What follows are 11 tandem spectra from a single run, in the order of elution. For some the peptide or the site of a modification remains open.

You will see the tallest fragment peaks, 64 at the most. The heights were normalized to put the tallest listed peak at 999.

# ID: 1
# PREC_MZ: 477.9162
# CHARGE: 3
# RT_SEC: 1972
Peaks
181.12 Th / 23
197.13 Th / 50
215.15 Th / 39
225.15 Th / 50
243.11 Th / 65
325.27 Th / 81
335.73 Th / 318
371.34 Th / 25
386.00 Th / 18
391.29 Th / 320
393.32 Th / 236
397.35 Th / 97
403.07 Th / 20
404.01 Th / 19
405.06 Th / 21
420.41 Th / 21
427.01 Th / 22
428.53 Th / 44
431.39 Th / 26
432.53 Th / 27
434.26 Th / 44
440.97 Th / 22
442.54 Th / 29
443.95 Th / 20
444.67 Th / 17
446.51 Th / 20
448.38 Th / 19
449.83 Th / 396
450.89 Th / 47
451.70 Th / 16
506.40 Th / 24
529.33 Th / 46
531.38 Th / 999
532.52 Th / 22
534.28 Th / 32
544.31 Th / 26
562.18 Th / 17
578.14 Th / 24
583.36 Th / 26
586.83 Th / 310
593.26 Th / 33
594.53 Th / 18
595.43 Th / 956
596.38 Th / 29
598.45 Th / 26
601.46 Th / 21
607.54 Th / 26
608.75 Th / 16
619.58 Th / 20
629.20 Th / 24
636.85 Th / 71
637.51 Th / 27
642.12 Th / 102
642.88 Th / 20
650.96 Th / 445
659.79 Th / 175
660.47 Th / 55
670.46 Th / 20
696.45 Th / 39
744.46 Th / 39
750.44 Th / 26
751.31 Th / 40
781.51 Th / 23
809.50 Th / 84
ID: LT(fo)QYIDGQGRPR (confidence 0.75); alternatively (fo)-LTQYIDGQGRPR (confidence 0.15)
Localization is not certain.
Precursor neutral mass: 1430.727 Da
Peak identities for the first candidate:
670.46,y6
335.73,y6²⁺
393.32,y7²⁺
449.83,y8²⁺
531.38,y9²⁺
595.43,y10²⁺
397.35,y10³⁺
659.79,y11²⁺
371.34,b3
534.28,b4
650.96,y11-H2O²⁺
225.15,b2-H2O

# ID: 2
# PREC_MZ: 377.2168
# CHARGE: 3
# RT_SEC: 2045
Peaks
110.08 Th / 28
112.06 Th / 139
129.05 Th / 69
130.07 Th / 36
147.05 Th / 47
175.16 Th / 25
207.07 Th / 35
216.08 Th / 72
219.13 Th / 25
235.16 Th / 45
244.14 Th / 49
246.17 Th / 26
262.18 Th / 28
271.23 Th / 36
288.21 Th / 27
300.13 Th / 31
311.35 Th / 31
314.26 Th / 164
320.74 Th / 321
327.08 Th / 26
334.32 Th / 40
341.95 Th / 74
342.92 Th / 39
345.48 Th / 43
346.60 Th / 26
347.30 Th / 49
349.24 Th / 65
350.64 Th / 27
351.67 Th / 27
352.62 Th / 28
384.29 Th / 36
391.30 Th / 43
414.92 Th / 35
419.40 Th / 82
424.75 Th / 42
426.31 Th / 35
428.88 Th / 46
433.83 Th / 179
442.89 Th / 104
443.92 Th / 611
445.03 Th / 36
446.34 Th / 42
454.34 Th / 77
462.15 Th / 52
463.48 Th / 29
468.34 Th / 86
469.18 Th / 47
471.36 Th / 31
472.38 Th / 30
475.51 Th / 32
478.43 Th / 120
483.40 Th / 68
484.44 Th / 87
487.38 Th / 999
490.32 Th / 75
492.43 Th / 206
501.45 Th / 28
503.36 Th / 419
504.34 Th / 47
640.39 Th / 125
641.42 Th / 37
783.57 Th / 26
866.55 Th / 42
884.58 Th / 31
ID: (fo)-KSFVHGVTVK (confidence 0.60); alternatively KS(fo)FVHGVTVK (confidence 0.20); alternatively K(fo)SFVHGVTVK (confidence 0.10)
Localization is not certain.
Precursor neutral mass: 1128.629 Da
Peak identities for the first candidate:
147.05,y1
246.17,y2
347.30,y3
446.34,y4
503.36,y5
640.39,y6
320.74,y6²⁺
443.92,y8²⁺
487.38,y9²⁺
244.14,b2
391.30,b3
490.32,b4
314.26,b5²⁺
783.57,b7
884.58,b8
442.89,b8²⁺
492.43,b9²⁺
478.43,y9-H2O²⁺
433.83,b8-H2O²⁺
110.08,imm(H)
504.34,y5 iso1
641.42,y6 iso1

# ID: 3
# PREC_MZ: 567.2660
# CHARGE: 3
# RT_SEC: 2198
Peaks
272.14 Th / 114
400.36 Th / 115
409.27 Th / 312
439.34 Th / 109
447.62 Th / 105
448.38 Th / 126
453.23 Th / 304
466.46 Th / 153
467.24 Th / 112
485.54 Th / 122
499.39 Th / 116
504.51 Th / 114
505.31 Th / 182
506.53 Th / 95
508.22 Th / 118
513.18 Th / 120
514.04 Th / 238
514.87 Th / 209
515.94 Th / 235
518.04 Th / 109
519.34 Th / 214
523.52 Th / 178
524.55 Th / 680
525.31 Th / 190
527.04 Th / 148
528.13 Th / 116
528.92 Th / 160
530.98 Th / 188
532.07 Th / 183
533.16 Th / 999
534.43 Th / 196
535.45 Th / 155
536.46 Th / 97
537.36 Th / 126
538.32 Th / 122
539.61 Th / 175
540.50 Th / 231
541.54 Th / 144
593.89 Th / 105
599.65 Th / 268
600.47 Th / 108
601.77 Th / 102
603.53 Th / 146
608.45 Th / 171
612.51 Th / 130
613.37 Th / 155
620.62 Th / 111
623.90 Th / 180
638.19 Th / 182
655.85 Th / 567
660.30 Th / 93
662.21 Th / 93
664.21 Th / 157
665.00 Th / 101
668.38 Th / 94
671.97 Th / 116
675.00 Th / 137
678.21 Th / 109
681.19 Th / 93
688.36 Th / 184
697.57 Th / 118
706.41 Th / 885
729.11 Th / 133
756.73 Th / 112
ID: C(cam)QTSQYN(deam)GFNVKPR (confidence 0.85); alternatively C(cam)QTSQ(deam)YNGFNVKPR (confidence 0.10)
Localization is not certain.
Formula: C72H110N22O24S
Monoisotopic mass: 1698.7784 Da
Precursor neutral mass: 1698.776 Da
Peak identities for the first candidate:
272.14,y2
400.36,y3
499.39,y4
613.37,y5
409.27,y7²⁺
612.51,y10²⁺
655.85,y11²⁺
706.41,y12²⁺

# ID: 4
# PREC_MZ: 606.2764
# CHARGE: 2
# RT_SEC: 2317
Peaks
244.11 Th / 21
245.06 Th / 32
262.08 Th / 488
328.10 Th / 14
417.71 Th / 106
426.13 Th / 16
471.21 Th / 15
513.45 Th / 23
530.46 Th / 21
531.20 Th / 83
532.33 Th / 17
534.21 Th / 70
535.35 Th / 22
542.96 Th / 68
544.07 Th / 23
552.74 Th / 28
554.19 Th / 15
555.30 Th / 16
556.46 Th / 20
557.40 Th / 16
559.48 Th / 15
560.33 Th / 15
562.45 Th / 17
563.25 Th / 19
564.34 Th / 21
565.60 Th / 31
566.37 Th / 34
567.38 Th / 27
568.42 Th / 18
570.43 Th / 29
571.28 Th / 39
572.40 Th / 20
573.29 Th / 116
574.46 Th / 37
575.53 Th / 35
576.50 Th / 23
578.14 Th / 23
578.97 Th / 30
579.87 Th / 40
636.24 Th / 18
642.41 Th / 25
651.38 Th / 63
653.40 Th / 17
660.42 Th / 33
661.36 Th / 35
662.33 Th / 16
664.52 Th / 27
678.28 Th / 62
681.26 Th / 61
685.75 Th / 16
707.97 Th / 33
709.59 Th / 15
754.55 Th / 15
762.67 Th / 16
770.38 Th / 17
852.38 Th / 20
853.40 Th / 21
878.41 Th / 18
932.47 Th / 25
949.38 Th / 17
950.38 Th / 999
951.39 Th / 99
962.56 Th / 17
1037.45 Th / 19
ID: (fo)-AYDRFPGDSR (confidence 0.85); alternatively none of these (confidence 0.15)
Formula: C52H74N16O18
Monoisotopic mass: 1210.5367 Da
Precursor neutral mass: 1210.538 Da
Peak identities:
262.08,y2
531.20,y5
678.28,y6
417.71,y7²⁺
534.21,b4
681.26,b5
950.38,b8
244.11,y2-H2O
532.33,y5 iso1
535.35,b4 iso1
951.39,b8 iso1

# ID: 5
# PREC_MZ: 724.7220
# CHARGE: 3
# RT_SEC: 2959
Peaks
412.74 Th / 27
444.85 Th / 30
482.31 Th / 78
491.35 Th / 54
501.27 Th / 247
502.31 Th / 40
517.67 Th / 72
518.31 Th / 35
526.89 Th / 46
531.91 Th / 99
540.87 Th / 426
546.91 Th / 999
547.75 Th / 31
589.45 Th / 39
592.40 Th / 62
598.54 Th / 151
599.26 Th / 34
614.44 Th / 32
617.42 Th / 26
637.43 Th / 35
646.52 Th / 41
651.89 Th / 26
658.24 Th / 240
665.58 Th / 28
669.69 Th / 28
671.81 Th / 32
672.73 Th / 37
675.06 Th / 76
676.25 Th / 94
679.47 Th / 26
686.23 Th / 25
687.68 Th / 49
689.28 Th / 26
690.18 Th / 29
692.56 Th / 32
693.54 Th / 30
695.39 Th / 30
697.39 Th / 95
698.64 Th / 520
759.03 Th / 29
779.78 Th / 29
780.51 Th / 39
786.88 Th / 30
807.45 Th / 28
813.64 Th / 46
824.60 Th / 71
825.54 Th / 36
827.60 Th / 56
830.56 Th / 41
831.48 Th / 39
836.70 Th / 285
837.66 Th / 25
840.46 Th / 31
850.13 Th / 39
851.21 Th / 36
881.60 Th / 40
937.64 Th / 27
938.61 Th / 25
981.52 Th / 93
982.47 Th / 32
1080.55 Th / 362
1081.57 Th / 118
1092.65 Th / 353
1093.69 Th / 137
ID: (fo)-RLSPPGGSGSGVPGGGPLLPTAGR (confidence 0.55); alternatively RLS(fo)PPGGSGSGVPGGGPLLPTAGR (confidence 0.20); alternatively RLSPPGGS(fo)GSGVPGGGPLLPTAGR (confidence 0.05); alternatively none of these (confidence 0.20)
Localization is not certain.
Precursor neutral mass: 2171.144 Da
Peak identities for the first candidate:
501.27,y5
614.44,y6
824.60,y8
881.60,y9
1092.65,y12
546.91,y12²⁺
482.31,b4
780.51,b8
981.52,b11
1080.55,b12
540.87,b12²⁺
836.70,b19²⁺
531.91,b12-H2O²⁺
502.31,y5 iso1
825.54,y8 iso1
982.47,b11 iso1
1081.57,b12 iso1
1093.69,y12 iso1

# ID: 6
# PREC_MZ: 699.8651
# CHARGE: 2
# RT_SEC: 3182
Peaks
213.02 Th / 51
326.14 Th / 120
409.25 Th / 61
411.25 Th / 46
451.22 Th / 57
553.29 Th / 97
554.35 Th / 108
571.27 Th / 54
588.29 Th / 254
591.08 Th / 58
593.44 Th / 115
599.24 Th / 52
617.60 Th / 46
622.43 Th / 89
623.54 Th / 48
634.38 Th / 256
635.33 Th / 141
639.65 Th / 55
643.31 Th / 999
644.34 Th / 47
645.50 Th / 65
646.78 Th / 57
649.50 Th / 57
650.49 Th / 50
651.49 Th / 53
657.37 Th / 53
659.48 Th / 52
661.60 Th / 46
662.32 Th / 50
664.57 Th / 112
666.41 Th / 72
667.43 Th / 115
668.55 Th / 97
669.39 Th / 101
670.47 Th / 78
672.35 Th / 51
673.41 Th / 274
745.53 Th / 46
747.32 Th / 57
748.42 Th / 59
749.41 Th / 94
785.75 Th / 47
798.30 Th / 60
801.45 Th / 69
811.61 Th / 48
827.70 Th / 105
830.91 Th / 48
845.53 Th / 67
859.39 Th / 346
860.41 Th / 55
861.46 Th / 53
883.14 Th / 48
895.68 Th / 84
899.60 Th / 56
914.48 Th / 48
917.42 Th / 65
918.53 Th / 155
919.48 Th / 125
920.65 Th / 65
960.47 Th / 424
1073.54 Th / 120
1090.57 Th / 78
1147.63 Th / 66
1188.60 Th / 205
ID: IPDLTD(cam)VNAIDR (confidence 0.75); alternatively none of these (confidence 0.25)
Precursor neutral mass: 1397.716 Da
Peak identities:
588.29,y5
859.39,y7
960.47,y8
1073.54,y9
1188.60,y10
643.31,y11²⁺
326.14,b3
571.27,y5-NH3
669.39,y6-H2O
634.38,y11-H2O²⁺
411.25,a4
860.41,y7 iso1

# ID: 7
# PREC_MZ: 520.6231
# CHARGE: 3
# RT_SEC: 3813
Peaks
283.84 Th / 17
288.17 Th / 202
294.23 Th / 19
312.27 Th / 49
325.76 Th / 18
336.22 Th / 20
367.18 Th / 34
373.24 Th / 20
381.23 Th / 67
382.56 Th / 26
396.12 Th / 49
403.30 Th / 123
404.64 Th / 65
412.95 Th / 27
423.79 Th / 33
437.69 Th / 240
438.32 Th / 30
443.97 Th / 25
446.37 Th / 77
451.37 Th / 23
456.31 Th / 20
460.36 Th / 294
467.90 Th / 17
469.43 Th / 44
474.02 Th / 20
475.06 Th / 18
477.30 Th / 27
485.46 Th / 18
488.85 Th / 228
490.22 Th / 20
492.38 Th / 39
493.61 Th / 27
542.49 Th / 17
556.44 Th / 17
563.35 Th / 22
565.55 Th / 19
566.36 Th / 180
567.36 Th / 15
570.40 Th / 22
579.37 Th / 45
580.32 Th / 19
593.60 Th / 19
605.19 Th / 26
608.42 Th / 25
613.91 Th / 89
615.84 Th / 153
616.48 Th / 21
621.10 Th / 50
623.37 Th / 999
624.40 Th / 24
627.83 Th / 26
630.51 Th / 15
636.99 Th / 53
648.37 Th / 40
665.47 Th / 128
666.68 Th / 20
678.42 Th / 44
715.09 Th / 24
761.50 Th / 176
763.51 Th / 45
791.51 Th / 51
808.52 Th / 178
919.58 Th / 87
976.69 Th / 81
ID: ETVD(-h2o)RLLKGYDIR (confidence 0.85); alternatively none of these (confidence 0.15)
Formula: C69H114N20O21
Monoisotopic mass: 1558.8467 Da
Precursor neutral mass: 1558.847 Da
Peak identities:
288.17,y2
403.30,y3
566.36,y4
623.37,y5
615.84,y10²⁺
665.47,y11²⁺
469.43,b8²⁺
579.37,b10²⁺
636.99,b11²⁺
678.42,b6-H2O
791.51,b7-H2O
919.58,b8-H2O
460.36,b8-H2O²⁺
976.69,b9-H2O
488.85,b9-H2O²⁺
567.36,y4 iso1
624.40,y5 iso1

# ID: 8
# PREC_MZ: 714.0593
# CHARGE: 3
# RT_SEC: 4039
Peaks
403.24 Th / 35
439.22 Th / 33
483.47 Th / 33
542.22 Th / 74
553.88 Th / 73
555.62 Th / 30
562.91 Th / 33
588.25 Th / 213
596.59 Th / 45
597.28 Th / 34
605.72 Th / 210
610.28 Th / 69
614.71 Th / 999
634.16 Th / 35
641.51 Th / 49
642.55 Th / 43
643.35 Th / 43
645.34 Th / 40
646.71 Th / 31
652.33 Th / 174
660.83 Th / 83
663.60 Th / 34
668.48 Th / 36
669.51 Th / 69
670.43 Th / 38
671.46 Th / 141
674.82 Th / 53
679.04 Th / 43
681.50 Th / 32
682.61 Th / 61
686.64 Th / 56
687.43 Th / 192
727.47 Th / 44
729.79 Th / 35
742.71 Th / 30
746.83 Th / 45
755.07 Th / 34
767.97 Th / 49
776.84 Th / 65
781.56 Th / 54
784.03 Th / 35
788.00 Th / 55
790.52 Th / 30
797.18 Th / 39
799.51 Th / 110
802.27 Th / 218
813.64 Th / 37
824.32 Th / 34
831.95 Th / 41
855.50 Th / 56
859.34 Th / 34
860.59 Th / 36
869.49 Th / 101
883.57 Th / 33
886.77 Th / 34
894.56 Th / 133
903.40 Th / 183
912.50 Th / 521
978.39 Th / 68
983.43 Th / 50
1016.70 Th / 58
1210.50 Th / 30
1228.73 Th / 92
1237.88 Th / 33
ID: (cam)-ASQLKITIPDLTDVNAIDR (confidence 0.45); alternatively ASQLK(cam)ITIPDLTDVNAIDR (confidence 0.20); alternatively none of these (confidence 0.35)
Localization is not certain.
Precursor neutral mass: 2139.156 Da
Peak identities for the first candidate:
403.24,y3
588.25,y5
687.43,y6
802.27,y7
903.40,y8
1228.73,y11
614.71,y11²⁺
671.46,y12²⁺
799.51,b7
912.50,b8
562.91,b10²⁺
727.47,b13²⁺
869.49,b16²⁺
605.72,y11-H2O²⁺
439.22,b4-H2O
894.56,b8-H2O
660.83,b12-H2O²⁺

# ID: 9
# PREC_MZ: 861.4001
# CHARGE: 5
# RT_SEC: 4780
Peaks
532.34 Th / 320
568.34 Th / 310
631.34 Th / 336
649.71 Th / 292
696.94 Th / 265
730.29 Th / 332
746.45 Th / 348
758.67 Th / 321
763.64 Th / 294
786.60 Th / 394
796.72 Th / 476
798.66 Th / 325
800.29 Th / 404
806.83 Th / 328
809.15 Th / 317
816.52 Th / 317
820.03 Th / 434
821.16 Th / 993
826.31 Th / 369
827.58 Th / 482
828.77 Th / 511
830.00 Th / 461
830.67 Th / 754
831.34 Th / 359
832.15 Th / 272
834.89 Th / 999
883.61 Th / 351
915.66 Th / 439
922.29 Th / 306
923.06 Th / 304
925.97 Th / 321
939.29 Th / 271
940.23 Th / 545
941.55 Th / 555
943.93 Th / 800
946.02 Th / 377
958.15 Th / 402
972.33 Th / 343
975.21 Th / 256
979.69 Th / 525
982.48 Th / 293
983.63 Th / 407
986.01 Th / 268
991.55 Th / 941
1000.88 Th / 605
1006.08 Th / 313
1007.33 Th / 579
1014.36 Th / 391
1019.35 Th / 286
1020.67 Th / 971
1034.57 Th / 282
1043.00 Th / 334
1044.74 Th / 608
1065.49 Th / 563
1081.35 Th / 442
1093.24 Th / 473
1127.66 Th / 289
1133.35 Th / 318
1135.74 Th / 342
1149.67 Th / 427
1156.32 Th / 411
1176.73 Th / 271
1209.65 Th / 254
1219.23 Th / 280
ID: FVEGVVDPEDGVSGTDFDYSVSNFVDNLYGYPEGKDTLR via the M+1 peak (confidence 0.90)
Formula: C192H277N45O68
Monoisotopic mass: 4300.9601 Da
Precursor neutral mass: 4301.964 Da (M+1 peak)
Peak identities:
915.66,y8
1135.74,y10
649.71,y11²⁺
763.64,y13²⁺
1219.23,y21²⁺
532.34,b5
631.34,b6
746.45,b7
972.33,b9

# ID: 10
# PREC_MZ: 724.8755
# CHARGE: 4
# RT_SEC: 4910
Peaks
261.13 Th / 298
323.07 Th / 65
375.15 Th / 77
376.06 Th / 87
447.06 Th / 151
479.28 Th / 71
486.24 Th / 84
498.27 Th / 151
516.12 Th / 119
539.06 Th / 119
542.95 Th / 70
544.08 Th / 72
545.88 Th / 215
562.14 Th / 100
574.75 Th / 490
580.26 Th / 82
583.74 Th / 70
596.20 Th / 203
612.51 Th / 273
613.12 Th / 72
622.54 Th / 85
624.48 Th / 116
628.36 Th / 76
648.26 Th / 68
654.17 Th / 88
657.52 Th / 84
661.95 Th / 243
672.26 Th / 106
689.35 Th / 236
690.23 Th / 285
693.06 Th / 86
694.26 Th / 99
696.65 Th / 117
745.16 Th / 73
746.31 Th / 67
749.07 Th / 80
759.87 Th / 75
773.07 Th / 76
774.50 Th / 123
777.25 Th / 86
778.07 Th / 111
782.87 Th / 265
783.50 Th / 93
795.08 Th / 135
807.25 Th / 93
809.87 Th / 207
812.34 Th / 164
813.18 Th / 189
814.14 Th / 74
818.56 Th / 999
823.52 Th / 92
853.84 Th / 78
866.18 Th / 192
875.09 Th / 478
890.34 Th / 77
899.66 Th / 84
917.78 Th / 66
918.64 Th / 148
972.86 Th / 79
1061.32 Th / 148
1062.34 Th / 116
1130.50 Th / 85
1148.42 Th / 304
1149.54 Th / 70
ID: EVRLVPGRHDIAFVEFDNEVQAGAAR via the M+1 peak (confidence 0.15); alternatively EVRLVPGRHDIAFVEFDNEVQ(deam)AGAAR (confidence 0.10); alternatively EVRLVPGRHDIAFVEFDN(deam)EVQAGAAR (confidence 0.05); alternatively none of these (confidence 0.70)
Deamidation and a 13C precursor both add about 1 Da.
Precursor neutral mass: 2895.473 Da (M+1 peak)
Peak identities for the first candidate:
672.26,y7
777.25,y14²⁺
812.34,y15²⁺
498.27,b4
783.50,y8-H2O
580.26,b5-NH3 or b10²⁺
694.26,b6 or y13-H2O²⁺

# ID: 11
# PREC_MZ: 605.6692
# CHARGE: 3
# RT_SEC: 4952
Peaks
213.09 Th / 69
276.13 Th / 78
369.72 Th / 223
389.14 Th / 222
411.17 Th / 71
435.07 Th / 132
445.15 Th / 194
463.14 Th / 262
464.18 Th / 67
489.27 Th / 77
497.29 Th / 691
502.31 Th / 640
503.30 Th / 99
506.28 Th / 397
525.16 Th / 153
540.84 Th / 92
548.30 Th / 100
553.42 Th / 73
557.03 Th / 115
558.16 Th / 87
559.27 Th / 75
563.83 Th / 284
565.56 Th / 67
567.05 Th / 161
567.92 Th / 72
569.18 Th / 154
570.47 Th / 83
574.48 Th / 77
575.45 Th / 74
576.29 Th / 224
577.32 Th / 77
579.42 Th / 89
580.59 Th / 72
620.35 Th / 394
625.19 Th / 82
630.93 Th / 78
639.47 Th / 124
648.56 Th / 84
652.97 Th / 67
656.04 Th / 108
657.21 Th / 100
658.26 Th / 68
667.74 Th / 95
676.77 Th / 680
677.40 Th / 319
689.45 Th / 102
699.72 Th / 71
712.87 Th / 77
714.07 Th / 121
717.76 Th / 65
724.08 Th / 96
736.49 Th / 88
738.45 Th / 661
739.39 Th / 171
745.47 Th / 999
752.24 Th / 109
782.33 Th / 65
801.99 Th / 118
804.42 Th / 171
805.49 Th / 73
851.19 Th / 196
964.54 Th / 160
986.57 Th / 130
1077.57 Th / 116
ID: (fo)-SPLHLLDC(cam)IHVLLTR (confidence 0.45); alternatively S(fo)PLHLLDC(cam)IHVLLTR (confidence 0.40); alternatively none of these (confidence 0.15)
Localization is not certain.
Precursor neutral mass: 1813.986 Da
Peak identities for the first candidate:
276.13,y2
389.14,y3
502.31,y4
738.45,y6
369.72,y6²⁺
506.28,y8²⁺
563.83,y9²⁺
620.35,y10²⁺
676.77,y11²⁺
745.47,y12²⁺
801.99,y13²⁺
213.09,b2
463.14,b4
576.29,b5
689.45,b6
804.42,b7
964.54,b8
1077.57,b9
714.07,b12²⁺
736.49,y12-H2O²⁺
445.15,b4-H2O
648.56,b11-H2O²⁺
497.29,y12³⁺ or y8-H2O²⁺
464.18,b4 iso1
503.30,y4 iso1
577.32,b5 iso1
739.39,y6 iso1
805.49,b7 iso1

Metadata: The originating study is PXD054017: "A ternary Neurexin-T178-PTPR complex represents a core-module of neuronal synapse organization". Species in the dataset: Mus musculus and Rattus norvegicus. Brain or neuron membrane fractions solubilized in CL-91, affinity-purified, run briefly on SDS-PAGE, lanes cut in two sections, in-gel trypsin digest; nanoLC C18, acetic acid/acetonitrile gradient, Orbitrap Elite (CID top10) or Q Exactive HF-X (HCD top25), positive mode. Sample conditions: material: brain membrane fraction; treatment: affinity purification with anti-GBRA1; method: Orbitrap Elite, CID top10. The peptides come from proteins digested with trypsin. Fragment masses are of low resolution, good to about 0.5 m/z.